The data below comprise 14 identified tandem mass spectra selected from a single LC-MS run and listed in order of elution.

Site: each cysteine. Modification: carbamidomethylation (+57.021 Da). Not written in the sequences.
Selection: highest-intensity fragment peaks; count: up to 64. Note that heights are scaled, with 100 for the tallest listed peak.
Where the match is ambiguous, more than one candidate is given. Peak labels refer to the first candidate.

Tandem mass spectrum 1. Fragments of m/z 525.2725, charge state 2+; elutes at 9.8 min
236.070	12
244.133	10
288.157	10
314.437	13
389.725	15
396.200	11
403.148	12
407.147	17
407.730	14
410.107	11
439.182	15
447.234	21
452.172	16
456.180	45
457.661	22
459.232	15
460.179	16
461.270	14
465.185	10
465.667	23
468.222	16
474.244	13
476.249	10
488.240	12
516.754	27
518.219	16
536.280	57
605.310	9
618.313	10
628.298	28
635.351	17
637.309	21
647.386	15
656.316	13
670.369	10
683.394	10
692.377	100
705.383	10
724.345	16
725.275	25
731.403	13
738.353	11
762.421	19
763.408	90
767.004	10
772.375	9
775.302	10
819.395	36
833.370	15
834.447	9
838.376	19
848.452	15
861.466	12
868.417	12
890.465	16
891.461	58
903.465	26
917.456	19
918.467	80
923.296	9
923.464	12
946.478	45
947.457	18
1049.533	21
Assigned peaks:
m/z 536.280: y(5)
m/z 635.351: y(6)
m/z 692.377: y(7)
m/z 763.408: y(8)
m/z 834.447: y(9)
m/z 891.461: y(10)
m/z 618.313: y(6)-17
m/z 738.353: b(10)-18
m/z 516.754: prec-17^2
m/z 1049.533: prec
What it could be:
#1 TGGAAGVGQGFK (very strong, 99%)
Precursor mass error: +0.3 ppm
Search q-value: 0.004
Order taken from the database: T1-G2, G8-K12

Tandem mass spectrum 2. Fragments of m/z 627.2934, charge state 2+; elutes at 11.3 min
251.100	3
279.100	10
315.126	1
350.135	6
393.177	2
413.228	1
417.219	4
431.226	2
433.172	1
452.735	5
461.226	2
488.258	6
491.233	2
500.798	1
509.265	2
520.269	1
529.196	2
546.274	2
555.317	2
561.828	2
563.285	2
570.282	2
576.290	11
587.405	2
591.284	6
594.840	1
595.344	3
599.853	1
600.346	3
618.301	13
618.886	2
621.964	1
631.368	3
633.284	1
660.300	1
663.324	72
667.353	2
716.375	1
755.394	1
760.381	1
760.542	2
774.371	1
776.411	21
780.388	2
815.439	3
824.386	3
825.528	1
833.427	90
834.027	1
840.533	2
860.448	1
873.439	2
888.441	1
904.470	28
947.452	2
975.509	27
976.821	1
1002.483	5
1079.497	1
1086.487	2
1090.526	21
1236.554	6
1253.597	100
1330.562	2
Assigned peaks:
m/z 413.228: y(3)
m/z 576.290: y(4)
m/z 663.324: y(5)
m/z 776.411: y(6)
m/z 833.427: y(7)
m/z 417.219: y(7)^2
m/z 904.470: y(8)
m/z 452.735: y(8)^2
m/z 975.509: y(9)
m/z 488.258: y(9)^2
m/z 1090.526: y(10)
m/z 279.100: b(2)
m/z 350.135: b(3)
m/z 591.284: b(6)
m/z 1079.497: b(10)
m/z 660.300: b(7)-18
m/z 251.100: a(2)
m/z 563.285: a(6)
m/z 618.301: prec-18^2
m/z 1253.597: prec
What it could be:
#1 YDAAGISYTHR (strong, 90%)
Precursor mass error: -9.1 ppm
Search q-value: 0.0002
Order taken from the database: T9-H10

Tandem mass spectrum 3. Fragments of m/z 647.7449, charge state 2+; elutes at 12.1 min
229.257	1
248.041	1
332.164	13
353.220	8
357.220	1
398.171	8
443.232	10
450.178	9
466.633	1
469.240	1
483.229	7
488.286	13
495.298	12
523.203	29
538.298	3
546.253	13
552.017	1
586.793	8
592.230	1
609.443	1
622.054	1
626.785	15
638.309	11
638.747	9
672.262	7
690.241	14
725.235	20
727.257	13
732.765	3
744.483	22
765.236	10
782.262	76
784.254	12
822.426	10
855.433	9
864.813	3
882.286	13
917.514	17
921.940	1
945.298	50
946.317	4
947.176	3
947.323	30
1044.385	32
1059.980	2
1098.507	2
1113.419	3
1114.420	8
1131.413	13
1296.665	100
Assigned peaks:
m/z 450.178: y(3)
m/z 725.235: y(5)
m/z 782.262: y(6)
m/z 1044.385: y(8)
m/z 1131.413: y(9)
m/z 765.236: y(6)-17
m/z 1113.419: y(9)-18
m/z 332.164: b(3)-18
m/z 638.747: prec-18^2
What it could be:
#1 YSVYGCDDCR (very strong, 98%)
Precursor mass error: -0.1 ppm
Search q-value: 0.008
Order taken from the database: V3-Y4, C6-D7, D8-R10

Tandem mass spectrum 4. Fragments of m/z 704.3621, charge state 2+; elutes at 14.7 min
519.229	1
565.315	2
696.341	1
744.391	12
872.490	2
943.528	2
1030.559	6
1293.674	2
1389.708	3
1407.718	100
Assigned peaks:
m/z 744.391: y(6)
m/z 872.490: y(7)
m/z 943.528: y(8)
m/z 1030.559: y(9)
m/z 565.315: y(10)^2
m/z 1407.718: prec
What it could be:
#1 DYVSAKPTELER (strong, 90%)
Precursor mass error: +3.9 ppm
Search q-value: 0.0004
Order taken from the database: D1-Y2, P7-R12

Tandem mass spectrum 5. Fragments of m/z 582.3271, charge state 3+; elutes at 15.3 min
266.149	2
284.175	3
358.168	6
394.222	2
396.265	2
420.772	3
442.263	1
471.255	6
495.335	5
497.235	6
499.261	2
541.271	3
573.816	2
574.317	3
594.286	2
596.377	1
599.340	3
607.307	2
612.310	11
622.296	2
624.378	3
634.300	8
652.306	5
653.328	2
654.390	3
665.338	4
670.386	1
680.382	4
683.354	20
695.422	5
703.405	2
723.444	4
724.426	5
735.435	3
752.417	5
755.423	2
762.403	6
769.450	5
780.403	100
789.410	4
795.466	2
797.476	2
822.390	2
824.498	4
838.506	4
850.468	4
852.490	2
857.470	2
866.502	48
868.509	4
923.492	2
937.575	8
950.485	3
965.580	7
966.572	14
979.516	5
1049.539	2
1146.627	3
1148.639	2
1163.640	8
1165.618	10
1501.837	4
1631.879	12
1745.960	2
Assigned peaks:
m/z 284.175: y(2)
m/z 541.271: y(4)
m/z 612.310: y(5)
m/z 683.354: y(6)
m/z 780.403: y(7)
m/z 1146.627: y(11)
m/z 573.816: y(11)^2
m/z 1631.879: y(15)
m/z 358.168: b(3)
m/z 599.340: b(5)
m/z 795.466: b(7)
m/z 866.502: b(8)
m/z 965.580: b(9)
m/z 394.222: y(3)-18
m/z 665.338: y(6)-18
m/z 762.403: y(7)-18
m/z 838.506: a(8)
m/z 937.575: a(9)
m/z 396.265: int. KPVA
m/z 497.235: int. PAAEQ
m/z 634.300: int. PAAEQH
What it could be:
#1 IEDLKPVAVPAAEQHK (very strong, 99%)
Precursor mass error: +4.3 ppm
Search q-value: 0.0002
Order taken from the database: E2-D3, L4-K5, P6-V7, E13-Q14, H15-K16

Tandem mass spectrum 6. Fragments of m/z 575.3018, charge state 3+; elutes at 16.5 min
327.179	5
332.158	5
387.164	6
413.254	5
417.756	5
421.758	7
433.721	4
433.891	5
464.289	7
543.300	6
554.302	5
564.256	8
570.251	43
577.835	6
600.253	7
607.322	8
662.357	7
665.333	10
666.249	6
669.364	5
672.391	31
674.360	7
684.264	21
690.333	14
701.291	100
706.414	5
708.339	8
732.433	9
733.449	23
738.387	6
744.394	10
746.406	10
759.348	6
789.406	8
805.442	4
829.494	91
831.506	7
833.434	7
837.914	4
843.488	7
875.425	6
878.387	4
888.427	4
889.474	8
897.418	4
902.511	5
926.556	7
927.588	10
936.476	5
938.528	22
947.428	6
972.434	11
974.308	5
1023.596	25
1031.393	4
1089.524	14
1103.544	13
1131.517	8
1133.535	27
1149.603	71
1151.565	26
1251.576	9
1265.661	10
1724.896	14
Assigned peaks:
m/z 732.433: y(7)
m/z 829.494: y(8)
m/z 926.556: y(9)
m/z 1023.596: y(10)
m/z 570.251: b(5)
m/z 701.291: b(6)
m/z 1265.661: y(12)-18
m/z 684.264: b(6)-17
What it could be:
#1 TPNQEMPPPGGFKPVK (strong, 90%)
Precursor mass error: +4.2 ppm
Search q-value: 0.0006
Order taken from the database: T1-E5, G10-K16

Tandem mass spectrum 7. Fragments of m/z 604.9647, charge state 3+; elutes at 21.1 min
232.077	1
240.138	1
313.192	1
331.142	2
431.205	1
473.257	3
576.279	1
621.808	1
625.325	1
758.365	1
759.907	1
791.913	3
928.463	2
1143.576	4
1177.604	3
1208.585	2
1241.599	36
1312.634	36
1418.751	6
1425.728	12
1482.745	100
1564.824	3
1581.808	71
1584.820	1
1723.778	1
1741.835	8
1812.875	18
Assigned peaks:
m/z 928.463: y(7)
m/z 1241.599: y(10)
m/z 1312.634: y(11)
m/z 1425.728: y(12)
m/z 1482.745: y(13)
m/z 1581.808: y(14)
m/z 1741.835: y(15)
m/z 232.077: b(2)
m/z 331.142: b(3)
m/z 1177.604: y(10)-64
m/z 1418.751: y(13)-64
m/z 1812.875: prec
What it could be:
#1 ACVGLAPESHM(+15.99)LLENR (strong, 90%)
Precursor mass error: +3.5 ppm
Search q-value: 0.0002
Order taken from the database: P7-S9, H10-R16

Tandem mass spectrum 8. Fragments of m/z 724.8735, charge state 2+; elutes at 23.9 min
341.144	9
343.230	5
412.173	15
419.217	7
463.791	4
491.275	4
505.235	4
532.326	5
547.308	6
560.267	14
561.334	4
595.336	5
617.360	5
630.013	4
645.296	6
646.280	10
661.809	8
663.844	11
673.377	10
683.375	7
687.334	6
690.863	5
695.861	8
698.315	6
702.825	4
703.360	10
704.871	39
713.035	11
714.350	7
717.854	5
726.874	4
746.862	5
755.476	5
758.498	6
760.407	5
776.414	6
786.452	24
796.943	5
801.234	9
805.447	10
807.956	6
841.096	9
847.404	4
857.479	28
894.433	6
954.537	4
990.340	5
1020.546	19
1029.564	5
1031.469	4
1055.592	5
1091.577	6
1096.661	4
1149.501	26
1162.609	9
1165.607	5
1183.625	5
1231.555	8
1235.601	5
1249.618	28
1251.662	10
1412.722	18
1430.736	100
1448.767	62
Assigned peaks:
m/z 560.267: y(5)
m/z 857.479: y(8)
m/z 1020.546: y(9)
m/z 1091.577: y(10)
m/z 1162.609: y(11)
m/z 1249.618: y(12)
m/z 341.144: b(4)-17
m/z 645.296: b(7)-18
m/z 646.280: b(7)-17
What it could be:
#1 QASAAYAILSDPNK (strong, 90%)
Precursor mass error: +1.2 ppm
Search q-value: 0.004
Order taken from the database: Q1-A2, A7-L9, S10-K14

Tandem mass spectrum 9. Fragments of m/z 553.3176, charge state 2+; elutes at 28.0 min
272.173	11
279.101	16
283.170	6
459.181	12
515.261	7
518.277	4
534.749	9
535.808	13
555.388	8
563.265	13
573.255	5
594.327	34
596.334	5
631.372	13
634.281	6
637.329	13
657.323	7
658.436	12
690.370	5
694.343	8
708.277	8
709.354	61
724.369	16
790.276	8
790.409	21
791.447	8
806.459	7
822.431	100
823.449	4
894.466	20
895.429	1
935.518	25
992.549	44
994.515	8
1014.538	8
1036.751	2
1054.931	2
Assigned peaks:
m/z 594.327: y(5)
m/z 709.354: y(6)
m/z 822.431: y(7)
m/z 935.518: y(8)
m/z 992.549: y(9)
m/z 279.101: int. DY
What it could be:
#1 LGLIDYGQVK (very strong, 99%)
Precursor mass error: +2.5 ppm
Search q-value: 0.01
Order taken from the database: Y6-K10

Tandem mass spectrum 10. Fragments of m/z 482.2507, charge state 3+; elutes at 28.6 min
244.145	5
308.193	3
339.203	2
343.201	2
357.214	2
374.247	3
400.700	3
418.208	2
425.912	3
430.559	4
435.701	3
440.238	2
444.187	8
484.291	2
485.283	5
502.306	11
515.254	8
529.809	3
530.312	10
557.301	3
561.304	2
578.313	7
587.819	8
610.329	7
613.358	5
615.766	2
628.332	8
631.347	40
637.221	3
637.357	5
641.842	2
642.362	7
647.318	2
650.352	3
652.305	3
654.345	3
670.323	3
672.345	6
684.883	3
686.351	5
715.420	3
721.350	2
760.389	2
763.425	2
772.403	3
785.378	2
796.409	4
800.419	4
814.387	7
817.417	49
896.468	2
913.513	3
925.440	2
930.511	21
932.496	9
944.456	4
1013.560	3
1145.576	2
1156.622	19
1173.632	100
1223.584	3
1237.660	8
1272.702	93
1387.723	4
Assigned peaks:
m/z 374.247: y(3)
m/z 502.306: y(4)
m/z 631.347: y(5)
m/z 817.417: y(6)
m/z 930.511: y(7)
m/z 529.809: y(8)^2
m/z 1173.632: y(9)
m/z 1272.702: y(10)
m/z 1387.723: y(11)
m/z 515.254: b(5)
m/z 628.332: b(6)
m/z 357.214: y(3)-17
m/z 484.291: y(4)-18
m/z 485.283: y(4)-17
m/z 400.700: y(6)-17^2
m/z 1156.622: y(9)-17
m/z 578.313: y(9)-18^2
m/z 610.329: b(6)-18
m/z 796.409: b(7)-18
m/z 925.440: b(8)-18
m/z 343.201: int. VDK
What it could be:
#1 GDVDKLWEQLNK (very strong, 99%)
Precursor mass error: -3.8 ppm
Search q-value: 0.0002
Order taken from the database: L10-K12

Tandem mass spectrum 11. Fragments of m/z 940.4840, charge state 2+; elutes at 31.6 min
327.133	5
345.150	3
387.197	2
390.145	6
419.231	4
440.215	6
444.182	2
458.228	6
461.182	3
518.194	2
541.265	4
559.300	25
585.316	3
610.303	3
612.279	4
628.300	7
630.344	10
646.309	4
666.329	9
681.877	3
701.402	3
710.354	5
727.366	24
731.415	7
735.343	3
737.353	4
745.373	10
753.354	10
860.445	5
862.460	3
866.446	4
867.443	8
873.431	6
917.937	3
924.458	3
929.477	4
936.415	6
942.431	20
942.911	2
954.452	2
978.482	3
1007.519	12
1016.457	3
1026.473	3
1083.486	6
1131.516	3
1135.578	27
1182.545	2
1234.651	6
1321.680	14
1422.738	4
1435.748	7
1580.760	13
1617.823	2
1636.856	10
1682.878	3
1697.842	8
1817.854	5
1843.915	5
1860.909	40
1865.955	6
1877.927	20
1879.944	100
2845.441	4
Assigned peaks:
m/z 731.415: y(7)
m/z 860.445: y(8)
m/z 1007.519: y(9)
m/z 1135.578: y(10)
m/z 1234.651: y(11)
m/z 1321.680: y(12)
m/z 1422.738: y(13)
m/z 1636.856: y(15)
m/z 458.228: b(4)
m/z 646.309: b(6)
m/z 745.373: b(7)
m/z 873.431: b(8)
m/z 327.133: b(3)-18
m/z 440.215: b(4)-18
m/z 541.265: b(5)-18
m/z 628.300: b(6)-18
m/z 727.366: b(7)-18
m/z 1131.516: b(10)-18
m/z 1879.944: prec
What it could be:
#1 NETITSVQFETAGLVDR (very strong, 99%)
Precursor mass error: +11.2 ppm
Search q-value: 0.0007
Order taken from the database: N1-E2, T3-I4, T11-R17

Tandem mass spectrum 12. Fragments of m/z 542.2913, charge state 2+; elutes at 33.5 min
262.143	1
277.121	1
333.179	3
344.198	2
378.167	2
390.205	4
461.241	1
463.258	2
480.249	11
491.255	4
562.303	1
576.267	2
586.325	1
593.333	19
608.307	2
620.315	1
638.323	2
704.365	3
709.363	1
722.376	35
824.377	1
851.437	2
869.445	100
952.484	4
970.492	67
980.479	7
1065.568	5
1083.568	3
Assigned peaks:
m/z 262.143: y(2)
m/z 333.179: y(3)
m/z 480.249: y(4)
m/z 593.333: y(5)
m/z 722.376: y(6)
m/z 869.445: y(7)
m/z 970.492: y(8)
m/z 491.255: b(4)
m/z 704.365: y(6)-18
m/z 851.437: y(7)-18
m/z 952.484: y(8)-18
m/z 344.198: b(3)-18
m/z 586.325: b(5)-18
m/z 463.258: a(4)
m/z 277.121: int. FE
m/z 378.167: int. TFE
m/z 390.205: int. FEL
m/z 461.241: int. ELFA
What it could be:
#1 ITFELFADK (very strong, 99%)
Precursor mass error: +3.0 ppm
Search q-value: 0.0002
Order taken from the database: D8-K9

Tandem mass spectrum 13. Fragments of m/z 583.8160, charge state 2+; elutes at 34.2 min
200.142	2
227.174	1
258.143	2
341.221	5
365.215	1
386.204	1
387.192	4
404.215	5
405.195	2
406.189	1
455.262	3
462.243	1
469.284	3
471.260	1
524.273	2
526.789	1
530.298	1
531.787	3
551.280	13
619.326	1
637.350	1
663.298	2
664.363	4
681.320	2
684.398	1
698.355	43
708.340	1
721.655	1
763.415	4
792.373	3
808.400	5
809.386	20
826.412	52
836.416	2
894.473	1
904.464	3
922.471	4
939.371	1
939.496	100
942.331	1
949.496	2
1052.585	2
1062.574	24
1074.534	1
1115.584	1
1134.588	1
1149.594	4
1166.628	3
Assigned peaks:
m/z 404.215: y(3)
m/z 551.280: y(4)
m/z 698.355: y(5)
m/z 826.412: y(6)
m/z 939.496: y(7)
m/z 1052.585: y(8)
m/z 526.789: y(8)^2
m/z 341.221: b(3)
m/z 469.284: b(4)
m/z 763.415: b(6)
m/z 258.143: y(2)-18
m/z 386.204: y(3)-18
m/z 387.192: y(3)-17
m/z 681.320: y(5)-17
m/z 808.400: y(6)-18
m/z 809.386: y(6)-17
m/z 405.195: y(6)-17^2
m/z 922.471: y(7)-17
m/z 200.142: a(2)
m/z 1166.628: prec
m/z 227.174: int. IL
What it could be:
#1 NILQFFQEK (very strong, 99%)
Precursor mass error: +3.7 ppm
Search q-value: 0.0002
Order taken from the database: Q7-K9

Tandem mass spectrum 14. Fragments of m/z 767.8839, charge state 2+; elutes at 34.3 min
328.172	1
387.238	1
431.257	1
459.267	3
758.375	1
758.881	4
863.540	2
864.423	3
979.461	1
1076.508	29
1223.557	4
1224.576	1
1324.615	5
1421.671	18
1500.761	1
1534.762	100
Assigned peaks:
m/z 864.423: y(7)
m/z 979.461: y(8)
m/z 1076.508: y(9)
m/z 1223.557: y(10)
m/z 1324.615: y(11)
m/z 1421.671: y(12)
m/z 459.267: b(4)
m/z 758.881: prec-18^2
m/z 1534.762: prec
What it could be:
#1 LPTFPDNFADEIR (very strong, 99%)
Precursor mass error: +4.5 ppm
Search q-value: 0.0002
Order taken from the database: N7-R13

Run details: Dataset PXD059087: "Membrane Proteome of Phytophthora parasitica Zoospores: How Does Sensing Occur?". The specimen is from Phytophthora nicotianae. Conditions of this sample: material: zoospore flagella membrane fraction; time: zoospore stage; medium: V8 liquid medium, then 2% water agar for 7 days, zoospores released in water; extract: membrane-enriched (Mem-PER), SDS-PAGE gel band in-gel tryptic digest. Protein cleavage by trypsin. Tandem mass spectra were obtained on timsTOF Pro.